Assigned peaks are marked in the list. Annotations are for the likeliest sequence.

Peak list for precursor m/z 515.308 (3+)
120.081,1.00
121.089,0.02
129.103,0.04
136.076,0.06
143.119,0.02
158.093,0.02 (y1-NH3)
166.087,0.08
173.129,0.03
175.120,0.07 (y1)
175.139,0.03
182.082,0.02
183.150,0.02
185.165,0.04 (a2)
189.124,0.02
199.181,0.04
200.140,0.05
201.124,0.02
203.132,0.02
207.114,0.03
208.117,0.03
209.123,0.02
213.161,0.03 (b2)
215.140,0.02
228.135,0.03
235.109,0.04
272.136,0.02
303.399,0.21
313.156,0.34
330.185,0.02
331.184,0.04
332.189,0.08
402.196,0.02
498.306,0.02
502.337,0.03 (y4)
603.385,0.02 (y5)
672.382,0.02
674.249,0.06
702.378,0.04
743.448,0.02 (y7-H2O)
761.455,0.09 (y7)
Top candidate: VLELNTIGTTTLLR (probable)
PTMs: none | Calculated monoisotopic mass: 1542.8981 Da | Cleavages seen: 5 of 13 | From protein: Mitochondrial proton/calcium exchanger protein (Letm1, P91927) | Residues whose order the peaks leave open: V1-L2, E3-I7, G8-T9, T11-L13

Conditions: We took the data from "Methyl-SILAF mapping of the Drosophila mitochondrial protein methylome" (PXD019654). Sampled organism(s): Drosophila melanogaster. Digestion protease: trypsin. Fragmentation mode: HCD.